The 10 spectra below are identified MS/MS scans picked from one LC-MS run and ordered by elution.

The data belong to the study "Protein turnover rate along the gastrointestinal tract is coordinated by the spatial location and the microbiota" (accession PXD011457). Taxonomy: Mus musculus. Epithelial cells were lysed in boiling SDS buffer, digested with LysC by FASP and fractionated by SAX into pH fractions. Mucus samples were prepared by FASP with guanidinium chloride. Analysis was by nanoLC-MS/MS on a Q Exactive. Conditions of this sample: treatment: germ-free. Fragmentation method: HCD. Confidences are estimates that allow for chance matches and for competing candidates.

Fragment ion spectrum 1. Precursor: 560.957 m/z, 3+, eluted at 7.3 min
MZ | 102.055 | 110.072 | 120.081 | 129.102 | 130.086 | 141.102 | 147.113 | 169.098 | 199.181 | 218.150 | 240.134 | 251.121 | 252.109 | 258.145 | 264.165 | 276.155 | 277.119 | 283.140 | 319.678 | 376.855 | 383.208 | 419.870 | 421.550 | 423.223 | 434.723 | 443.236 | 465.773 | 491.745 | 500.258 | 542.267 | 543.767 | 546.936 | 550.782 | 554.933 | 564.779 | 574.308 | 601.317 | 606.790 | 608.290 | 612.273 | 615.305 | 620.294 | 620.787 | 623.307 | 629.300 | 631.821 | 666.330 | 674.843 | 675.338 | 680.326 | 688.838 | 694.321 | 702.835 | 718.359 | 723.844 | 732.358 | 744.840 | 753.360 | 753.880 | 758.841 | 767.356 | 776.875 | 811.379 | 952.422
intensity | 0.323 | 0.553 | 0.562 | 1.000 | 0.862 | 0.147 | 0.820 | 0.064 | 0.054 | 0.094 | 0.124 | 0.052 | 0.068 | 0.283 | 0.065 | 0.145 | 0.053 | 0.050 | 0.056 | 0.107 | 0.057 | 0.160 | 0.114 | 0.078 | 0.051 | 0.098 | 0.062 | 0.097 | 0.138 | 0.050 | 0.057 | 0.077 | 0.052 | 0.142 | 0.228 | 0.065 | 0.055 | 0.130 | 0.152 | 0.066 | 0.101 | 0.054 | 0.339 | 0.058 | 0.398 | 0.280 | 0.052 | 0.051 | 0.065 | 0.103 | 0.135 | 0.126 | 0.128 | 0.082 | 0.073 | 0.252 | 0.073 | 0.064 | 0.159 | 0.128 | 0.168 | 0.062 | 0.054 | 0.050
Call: DAIRAARAQHGDSNAK, probability 90%
Peak assignments:
| m/z | ion |
|---|---|
| 110.072 | imm(H) |
| 129.102 | y1-18 |
| 130.086 | y1-17 |
| 147.113 | y1 |
| 218.150 | y2 |
| 542.267 | y10^2 |
| 574.308 | b11^2 |
| 623.307 | b12-17^2 |
| 631.821 | b12^2 |
| 666.330 | b13-18^2 |
| 675.338 | b13^2 |
| 723.844 | b14-17^2 |
| 732.358 | b14^2 |

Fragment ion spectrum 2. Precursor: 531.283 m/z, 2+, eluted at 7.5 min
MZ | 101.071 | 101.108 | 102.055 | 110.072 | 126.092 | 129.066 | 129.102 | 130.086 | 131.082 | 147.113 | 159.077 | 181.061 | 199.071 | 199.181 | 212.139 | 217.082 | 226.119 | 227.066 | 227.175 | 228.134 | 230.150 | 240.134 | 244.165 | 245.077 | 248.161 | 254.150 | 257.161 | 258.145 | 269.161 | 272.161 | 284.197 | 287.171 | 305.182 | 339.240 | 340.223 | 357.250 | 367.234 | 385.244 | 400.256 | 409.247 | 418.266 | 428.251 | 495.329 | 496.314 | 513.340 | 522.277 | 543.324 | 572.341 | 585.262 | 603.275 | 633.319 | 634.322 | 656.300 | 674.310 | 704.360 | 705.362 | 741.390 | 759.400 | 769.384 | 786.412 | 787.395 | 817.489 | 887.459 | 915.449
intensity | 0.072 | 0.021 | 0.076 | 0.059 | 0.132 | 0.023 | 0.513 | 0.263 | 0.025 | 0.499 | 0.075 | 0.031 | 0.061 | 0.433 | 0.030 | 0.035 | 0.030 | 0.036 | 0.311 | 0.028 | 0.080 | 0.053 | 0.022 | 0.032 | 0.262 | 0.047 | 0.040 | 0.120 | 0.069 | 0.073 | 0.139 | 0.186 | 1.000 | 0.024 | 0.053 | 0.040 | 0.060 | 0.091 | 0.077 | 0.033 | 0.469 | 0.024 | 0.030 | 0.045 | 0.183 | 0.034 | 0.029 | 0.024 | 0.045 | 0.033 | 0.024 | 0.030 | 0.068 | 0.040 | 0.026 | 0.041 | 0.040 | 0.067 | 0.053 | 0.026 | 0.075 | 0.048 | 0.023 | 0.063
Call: EDTTRALQK, probability 98%
Peak assignments:
| m/z | ion |
|---|---|
| 101.071 | imm(Q) |
| 101.108 | imm(K) |
| 102.055 | a1 |
| 129.102 | y1-18 |
| 130.086 | y1-17 |
| 147.113 | y1 |
| 217.082 | a2 |
| 227.066 | b2-18 |
| 230.150 | y4^2 |
| 245.077 | b2 |
| 257.161 | y2-18 |
| 258.145 | y2-17 |
| 409.247 | y7^2 |
| 522.277 | precursor-18^2 |
| 585.262 | b5-18 |
| 603.275 | b5 |
| 656.300 | b6-18 |
| 674.310 | b6 |
| 759.400 | a7 |
| 769.384 | b7-18 |
| 787.395 | b7 |
| 817.489 | y7 |
| 887.459 | a8 |
| 915.449 | b8 |

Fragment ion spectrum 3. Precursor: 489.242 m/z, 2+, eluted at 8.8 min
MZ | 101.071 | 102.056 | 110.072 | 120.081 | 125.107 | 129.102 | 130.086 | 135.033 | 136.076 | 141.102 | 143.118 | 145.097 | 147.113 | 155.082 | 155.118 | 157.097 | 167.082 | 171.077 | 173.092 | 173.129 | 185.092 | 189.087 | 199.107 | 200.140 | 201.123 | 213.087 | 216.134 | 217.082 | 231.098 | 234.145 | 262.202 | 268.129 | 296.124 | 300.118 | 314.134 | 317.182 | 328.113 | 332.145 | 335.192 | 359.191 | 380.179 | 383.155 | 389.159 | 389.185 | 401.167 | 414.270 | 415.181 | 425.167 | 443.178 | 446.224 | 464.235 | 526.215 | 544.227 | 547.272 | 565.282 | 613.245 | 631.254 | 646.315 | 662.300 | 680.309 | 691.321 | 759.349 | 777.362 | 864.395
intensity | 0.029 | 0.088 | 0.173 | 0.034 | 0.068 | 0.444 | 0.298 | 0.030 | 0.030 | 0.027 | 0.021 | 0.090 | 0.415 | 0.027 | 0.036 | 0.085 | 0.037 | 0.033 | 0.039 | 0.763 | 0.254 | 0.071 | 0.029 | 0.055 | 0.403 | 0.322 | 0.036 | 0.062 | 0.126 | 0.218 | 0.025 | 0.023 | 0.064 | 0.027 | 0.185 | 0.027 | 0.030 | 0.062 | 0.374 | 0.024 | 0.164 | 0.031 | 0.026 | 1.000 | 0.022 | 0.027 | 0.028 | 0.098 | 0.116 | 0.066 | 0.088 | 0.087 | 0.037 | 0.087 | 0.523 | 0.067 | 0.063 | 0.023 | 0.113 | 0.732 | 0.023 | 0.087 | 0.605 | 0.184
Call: ISPDTETSK, probability 99%
Peak assignments:
| m/z | ion |
|---|---|
| 102.056 | imm(E) |
| 129.102 | y1-18 |
| 130.086 | y1-17 |
| 147.113 | y1 |
| 157.097 | int(SP-28) |
| 167.082 | int(SP-18) |
| 171.077 | int(TS-18) |
| 173.129 | a2 |
| 185.092 | int(SP) |
| 189.087 | int(TS) |
| 201.123 | b2 |
| 213.087 | int(PD) |
| 216.134 | y2-18 |
| 217.082 | int(DT) |
| 231.098 | int(TE) |
| 234.145 | y2 |
| 296.124 | int(PDT-18) |
| 300.118 | int(SPD) |
| 314.134 | int(PDT) |
| 317.182 | y3-18 |
| 332.145 | y6-17^2 |
| 335.192 | y3 |
| 380.179 | y7-18^2 |
| 389.185 | y7^2 |
| 401.167 | int(SPDT) |
| 443.178 | int(PDTE) |
| 446.224 | y4-18 |
| 464.235 | y4 |
| 544.227 | int(PDTET) |
| 547.272 | y5-18 |
| 565.282 | y5 |
| 631.254 | int(PDTETS) |
| 662.300 | y6-18 |
| 680.309 | y6 |
| 759.349 | y7-18 |
| 777.362 | y7 |
| 864.395 | y8 |

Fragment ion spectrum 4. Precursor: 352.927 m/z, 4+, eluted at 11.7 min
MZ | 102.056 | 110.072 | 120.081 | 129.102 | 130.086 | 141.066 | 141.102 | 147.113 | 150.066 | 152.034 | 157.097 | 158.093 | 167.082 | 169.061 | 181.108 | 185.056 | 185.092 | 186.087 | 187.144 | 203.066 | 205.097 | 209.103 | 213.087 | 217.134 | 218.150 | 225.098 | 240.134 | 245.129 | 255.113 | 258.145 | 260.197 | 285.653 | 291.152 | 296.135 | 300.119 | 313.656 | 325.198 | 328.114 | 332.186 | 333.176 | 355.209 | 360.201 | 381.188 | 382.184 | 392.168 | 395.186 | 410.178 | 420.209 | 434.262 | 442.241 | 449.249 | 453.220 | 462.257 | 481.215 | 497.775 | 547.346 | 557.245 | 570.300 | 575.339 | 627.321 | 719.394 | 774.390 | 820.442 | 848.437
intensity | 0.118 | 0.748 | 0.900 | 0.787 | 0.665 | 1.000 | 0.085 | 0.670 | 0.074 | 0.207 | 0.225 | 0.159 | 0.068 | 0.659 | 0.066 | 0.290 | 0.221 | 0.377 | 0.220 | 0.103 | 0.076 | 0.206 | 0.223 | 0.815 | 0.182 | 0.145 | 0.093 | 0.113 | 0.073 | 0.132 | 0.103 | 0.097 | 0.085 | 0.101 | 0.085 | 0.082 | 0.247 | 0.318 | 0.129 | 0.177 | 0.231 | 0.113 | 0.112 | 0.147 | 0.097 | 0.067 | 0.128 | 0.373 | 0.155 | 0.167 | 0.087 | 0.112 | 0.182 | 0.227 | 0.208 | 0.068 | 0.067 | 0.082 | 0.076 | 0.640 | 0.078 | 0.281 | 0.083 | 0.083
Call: SPDDPARHISGEK, probability 99%
Peak assignments:
| m/z | ion |
|---|---|
| 102.056 | imm(E) |
| 110.072 | imm(H) |
| 129.102 | y1-18 |
| 130.086 | y1-17 |
| 147.113 | y1 |
| 157.097 | a2 |
| 167.082 | b2-18 |
| 185.092 | b2 |
| 258.145 | y2-18 |
| 300.119 | b3 |
| 325.198 | int(PAR) |
| 328.114 | int(PDD) |
| 332.186 | y9^3 |
| 333.176 | y3 |
| 420.209 | y4 |
| 449.249 | y8^2 |
| 462.257 | int(PARH) |
| 497.775 | y9^2 |
| 575.339 | int(PARHI) |

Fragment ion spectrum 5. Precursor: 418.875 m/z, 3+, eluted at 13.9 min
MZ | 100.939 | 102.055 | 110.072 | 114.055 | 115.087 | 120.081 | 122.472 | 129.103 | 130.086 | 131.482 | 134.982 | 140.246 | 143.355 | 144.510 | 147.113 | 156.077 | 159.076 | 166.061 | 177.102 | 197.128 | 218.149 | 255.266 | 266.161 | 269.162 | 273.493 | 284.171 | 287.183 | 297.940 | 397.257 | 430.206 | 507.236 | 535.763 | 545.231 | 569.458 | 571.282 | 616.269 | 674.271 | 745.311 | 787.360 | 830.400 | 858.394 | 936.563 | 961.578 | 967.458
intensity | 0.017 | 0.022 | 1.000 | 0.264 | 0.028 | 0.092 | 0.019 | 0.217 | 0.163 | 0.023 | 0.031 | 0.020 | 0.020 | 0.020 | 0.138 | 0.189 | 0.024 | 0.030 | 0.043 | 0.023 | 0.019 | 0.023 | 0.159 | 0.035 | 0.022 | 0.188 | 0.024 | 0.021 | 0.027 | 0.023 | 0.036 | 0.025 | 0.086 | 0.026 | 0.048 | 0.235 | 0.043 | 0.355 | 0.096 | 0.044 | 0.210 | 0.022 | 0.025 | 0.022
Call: [Acetyl]-AASRDADEIHK, probability 98%
Peak assignments:
| m/z | ion |
|---|---|
| 102.055 | imm(E) |
| 110.072 | imm(H) |
| 114.055 | b1 |
| 129.103 | y1-18 |
| 130.086 | y1-17 |
| 147.113 | y1 |
| 159.076 | int(AS) |
| 266.161 | y2-18 |
| 284.171 | y2 |
| 397.257 | y3 |
| 430.206 | int(ASRD) |
| 535.763 | y9^2 |
| 571.282 | y10^2 |

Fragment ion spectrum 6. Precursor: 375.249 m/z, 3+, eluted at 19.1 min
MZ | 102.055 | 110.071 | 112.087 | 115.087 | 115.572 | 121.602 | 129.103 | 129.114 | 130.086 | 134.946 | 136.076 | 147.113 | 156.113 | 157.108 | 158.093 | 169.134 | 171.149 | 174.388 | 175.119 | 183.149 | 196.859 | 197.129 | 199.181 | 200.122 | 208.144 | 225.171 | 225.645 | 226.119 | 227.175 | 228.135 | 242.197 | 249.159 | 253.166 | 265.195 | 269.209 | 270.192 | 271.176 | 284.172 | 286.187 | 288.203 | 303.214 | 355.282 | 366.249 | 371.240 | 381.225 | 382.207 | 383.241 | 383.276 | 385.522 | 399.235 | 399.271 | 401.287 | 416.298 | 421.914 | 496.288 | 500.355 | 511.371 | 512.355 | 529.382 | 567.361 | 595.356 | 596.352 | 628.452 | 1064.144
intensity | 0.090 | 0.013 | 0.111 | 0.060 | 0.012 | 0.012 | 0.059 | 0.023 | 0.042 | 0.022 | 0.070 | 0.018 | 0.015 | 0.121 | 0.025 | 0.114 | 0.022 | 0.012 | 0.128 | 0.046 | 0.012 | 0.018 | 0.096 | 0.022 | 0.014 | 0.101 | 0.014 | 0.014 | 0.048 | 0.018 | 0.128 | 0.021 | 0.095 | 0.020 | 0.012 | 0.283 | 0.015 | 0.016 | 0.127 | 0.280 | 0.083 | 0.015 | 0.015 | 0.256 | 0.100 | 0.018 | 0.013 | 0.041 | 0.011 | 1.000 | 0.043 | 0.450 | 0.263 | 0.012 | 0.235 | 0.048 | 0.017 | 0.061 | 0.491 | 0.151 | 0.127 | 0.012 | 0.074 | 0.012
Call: RIEPVLIRK, probability 99%
Peak assignments:
| m/z | ion |
|---|---|
| 102.055 | imm(E) |
| 112.087 | imm(R-17) |
| 129.103 | y1-18 |
| 129.114 | a1 |
| 130.086 | y1-17 |
| 147.113 | y1 |
| 169.134 | int(PV-28) |
| 197.129 | int(PV) |
| 199.181 | int(LI-28) |
| 200.122 | b3^2 |
| 227.175 | int(LI) |
| 242.197 | a2 |
| 253.166 | b2-17 |
| 265.195 | y4^2 |
| 270.192 | b2 |
| 286.187 | y2-17 |
| 303.214 | y2 |
| 371.240 | a3 |
| 381.225 | b3-18 |
| 382.207 | b3-17 |
| 383.276 | int(LIR) |
| 399.235 | b3 |
| 399.271 | y3-17 |
| 416.298 | y3 |
| 496.288 | b4 |
| 511.371 | y4-18 |
| 512.355 | y4-17 |
| 529.382 | y4 |
| 567.361 | a5 |
| 595.356 | b5 |
| 628.452 | y5 |

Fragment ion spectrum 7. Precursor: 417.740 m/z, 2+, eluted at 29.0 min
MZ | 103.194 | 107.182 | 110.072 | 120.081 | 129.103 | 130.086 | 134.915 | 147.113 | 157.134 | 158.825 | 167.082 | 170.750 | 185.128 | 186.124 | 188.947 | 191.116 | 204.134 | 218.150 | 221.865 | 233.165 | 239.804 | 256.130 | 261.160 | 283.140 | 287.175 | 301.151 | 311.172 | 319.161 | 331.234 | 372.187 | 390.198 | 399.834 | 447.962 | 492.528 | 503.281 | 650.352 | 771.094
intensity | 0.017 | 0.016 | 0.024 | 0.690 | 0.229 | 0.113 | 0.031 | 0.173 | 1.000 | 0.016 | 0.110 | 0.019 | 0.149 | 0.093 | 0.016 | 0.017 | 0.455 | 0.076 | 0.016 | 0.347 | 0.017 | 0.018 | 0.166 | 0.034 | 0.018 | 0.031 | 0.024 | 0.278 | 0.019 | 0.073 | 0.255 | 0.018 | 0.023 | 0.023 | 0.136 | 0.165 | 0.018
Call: AIFLADGK, probability 99%
Peak assignments:
| m/z | ion |
|---|---|
| 120.081 | imm(F) |
| 129.103 | y1-18 |
| 130.086 | y1-17 |
| 147.113 | y1 |
| 157.134 | a2 |
| 185.128 | b2 |
| 186.124 | y2-18 |
| 204.134 | y2 |
| 233.165 | int(IF-28) |
| 261.160 | int(IF) |
| 301.151 | y3-18 |
| 319.161 | y3 |
| 372.187 | y4-18 |
| 390.198 | y4 |
| 503.281 | y5 |
| 650.352 | y6 |

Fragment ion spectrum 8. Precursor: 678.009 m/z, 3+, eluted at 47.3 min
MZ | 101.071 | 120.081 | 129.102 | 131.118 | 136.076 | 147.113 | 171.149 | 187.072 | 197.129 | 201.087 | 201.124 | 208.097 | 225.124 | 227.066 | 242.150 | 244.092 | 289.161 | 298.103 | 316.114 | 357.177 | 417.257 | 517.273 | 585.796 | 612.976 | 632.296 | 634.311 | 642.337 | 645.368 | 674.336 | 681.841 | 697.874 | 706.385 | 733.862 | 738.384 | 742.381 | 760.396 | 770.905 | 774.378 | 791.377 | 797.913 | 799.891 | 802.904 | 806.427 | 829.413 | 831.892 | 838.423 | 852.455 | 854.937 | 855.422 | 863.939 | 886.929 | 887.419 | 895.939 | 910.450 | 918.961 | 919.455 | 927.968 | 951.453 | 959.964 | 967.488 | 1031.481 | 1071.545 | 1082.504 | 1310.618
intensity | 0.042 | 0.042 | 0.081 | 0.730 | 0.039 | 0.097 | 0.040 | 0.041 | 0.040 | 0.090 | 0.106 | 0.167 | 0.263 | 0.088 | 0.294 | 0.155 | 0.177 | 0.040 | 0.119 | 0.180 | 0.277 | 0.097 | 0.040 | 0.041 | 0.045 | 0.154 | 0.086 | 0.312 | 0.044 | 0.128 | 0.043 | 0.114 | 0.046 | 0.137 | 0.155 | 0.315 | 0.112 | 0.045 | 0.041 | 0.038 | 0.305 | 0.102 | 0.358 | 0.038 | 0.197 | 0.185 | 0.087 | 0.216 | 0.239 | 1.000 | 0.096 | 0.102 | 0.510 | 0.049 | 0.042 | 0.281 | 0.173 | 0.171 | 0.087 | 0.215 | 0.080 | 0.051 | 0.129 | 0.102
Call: LQDAEIARLM[Oxidation]DDLDRNK, probability 99%
Peak assignments:
| m/z | ion |
|---|---|
| 101.071 | imm(Q) |
| 129.102 | y1-18 |
| 147.113 | y1 |
| 225.124 | b2-17 |
| 242.150 | b2 |
| 298.103 | int(DAE-18) |
| 316.114 | int(DAE) |
| 357.177 | b3 |
| 417.257 | y3 |
| 645.368 | y5 |
| 681.841 | y11^2 |
| 706.385 | y12-64^2 |
| 738.384 | y12^2 |
| 742.381 | y6-18 |
| 760.396 | y6 |
| 770.905 | y13-64^2 |
| 802.904 | y13^2 |
| 806.427 | y14-64^2 |
| 829.413 | y14-18^2 |
| 838.423 | y14^2 |
| 863.939 | y15-64^2 |
| 886.929 | y15-18^2 |
| 887.419 | y15-17^2 |
| 895.939 | y15^2 |
| 927.968 | y16-64^2 |
| 951.453 | y16-17^2 |
| 959.964 | y16^2 |
| 1071.545 | y9-64 |

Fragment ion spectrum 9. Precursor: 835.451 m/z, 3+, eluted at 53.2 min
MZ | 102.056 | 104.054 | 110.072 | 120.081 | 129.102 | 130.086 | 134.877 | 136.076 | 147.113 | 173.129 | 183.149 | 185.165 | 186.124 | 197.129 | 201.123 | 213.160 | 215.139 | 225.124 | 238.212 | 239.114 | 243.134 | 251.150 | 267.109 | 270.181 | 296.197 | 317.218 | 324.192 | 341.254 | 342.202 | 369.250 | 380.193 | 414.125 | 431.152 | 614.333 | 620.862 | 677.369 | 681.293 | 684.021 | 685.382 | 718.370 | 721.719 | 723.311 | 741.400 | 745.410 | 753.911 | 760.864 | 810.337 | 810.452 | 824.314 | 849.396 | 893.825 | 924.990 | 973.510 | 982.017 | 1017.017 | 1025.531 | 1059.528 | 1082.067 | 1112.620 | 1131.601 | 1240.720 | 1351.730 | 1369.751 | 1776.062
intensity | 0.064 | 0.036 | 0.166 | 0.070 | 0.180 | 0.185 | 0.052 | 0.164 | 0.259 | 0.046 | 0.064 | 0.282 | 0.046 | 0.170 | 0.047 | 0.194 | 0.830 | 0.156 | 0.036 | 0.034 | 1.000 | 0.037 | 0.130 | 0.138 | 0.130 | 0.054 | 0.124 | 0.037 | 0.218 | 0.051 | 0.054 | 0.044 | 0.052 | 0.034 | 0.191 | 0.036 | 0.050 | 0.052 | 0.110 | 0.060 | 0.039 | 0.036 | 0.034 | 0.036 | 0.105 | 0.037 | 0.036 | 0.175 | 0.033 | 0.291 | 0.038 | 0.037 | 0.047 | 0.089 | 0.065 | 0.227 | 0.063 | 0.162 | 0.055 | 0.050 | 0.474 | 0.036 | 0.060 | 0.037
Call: ELVLSNNDLHEPGVRILC[Carbamidomethyl]QGLK, probability 99%
Peak assignments:
| m/z | ion |
|---|---|
| 102.056 | a1 |
| 110.072 | imm(H) |
| 129.102 | y1-18 |
| 130.086 | y1-17 |
| 147.113 | y1 |
| 173.129 | int(LS-28) |
| 185.165 | int(LV-28) |
| 201.123 | int(LS) |
| 213.160 | int(LV) |
| 215.139 | a2 |
| 225.124 | b2-18 |
| 239.114 | int(HE-28) |
| 243.134 | b2 |
| 251.150 | int(LH) |
| 267.109 | int(HE) |
| 317.218 | y3 |
| 324.192 | b3-18 |
| 342.202 | b3 |
| 380.193 | int(LHE) |
| 431.152 | int(SNND) |
| 620.862 | y11^2 |
| 685.382 | y12^2 |
| 721.719 | y19^3 |
| 745.410 | y13-17^2 |
| 753.911 | y13^2 |
| 810.452 | y14^2 |
| 924.990 | y16^2 |
| 973.510 | y17-17^2 |
| 982.017 | y17^2 |
| 1017.017 | y18-17^2 |
| 1025.531 | y18^2 |
| 1082.067 | y19^2 |
| 1131.601 | y20^2 |
| 1240.720 | y11 |
| 1351.730 | y12-18 |
| 1369.751 | y12 |

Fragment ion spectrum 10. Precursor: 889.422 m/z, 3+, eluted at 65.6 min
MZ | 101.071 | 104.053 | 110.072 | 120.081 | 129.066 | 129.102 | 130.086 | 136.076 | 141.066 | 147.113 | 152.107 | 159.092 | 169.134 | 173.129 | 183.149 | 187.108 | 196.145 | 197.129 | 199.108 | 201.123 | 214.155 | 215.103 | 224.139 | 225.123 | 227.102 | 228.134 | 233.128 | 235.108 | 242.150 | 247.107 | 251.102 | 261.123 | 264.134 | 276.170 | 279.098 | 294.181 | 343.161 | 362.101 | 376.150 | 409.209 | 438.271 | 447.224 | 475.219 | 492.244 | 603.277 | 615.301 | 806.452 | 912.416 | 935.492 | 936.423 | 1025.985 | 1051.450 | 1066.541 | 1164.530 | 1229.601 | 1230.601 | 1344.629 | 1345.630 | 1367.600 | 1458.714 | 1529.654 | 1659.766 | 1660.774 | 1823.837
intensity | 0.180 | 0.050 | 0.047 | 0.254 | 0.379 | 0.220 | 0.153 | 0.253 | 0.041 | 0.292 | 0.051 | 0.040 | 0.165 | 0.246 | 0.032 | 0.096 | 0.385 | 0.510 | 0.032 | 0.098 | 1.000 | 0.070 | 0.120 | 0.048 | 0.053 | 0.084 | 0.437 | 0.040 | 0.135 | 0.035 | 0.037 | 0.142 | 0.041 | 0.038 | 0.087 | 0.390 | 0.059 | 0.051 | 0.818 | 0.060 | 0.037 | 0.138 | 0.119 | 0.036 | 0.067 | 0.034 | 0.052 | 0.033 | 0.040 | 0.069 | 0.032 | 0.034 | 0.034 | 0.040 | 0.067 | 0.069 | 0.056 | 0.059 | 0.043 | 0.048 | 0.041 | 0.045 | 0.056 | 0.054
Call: QIPYDVQYSDIDYMERQLDFK, probability 99%
Peak assignments:
| m/z | ion |
|---|---|
| 101.071 | a1 |
| 104.053 | imm(M) |
| 120.081 | imm(F) |
| 129.102 | y1-18 |
| 130.086 | y1-17 |
| 136.076 | imm(Y) |
| 147.113 | y1 |
| 214.155 | a2 |
| 224.139 | b2-18 |
| 225.123 | b2-17 |
| 242.150 | b2 |
| 276.170 | y2-18 |
| 294.181 | y2 |
| 343.161 | int(DVQ) |
| 376.150 | int(PYD) |
| 409.209 | y3 |
| 475.219 | int(PYDV) |
| 603.277 | int(PYDVQ) |
| 615.301 | y9^2 |
| 806.452 | y6 |
| 935.492 | y7 |
| 1066.541 | y8 |
| 1164.530 | y18^2 |
| 1229.601 | y9 |
| 1230.601 | y9 isotope |
| 1344.629 | y10 |
| 1345.630 | y10 isotope |
| 1659.766 | y13 |
| 1660.774 | y13 isotope |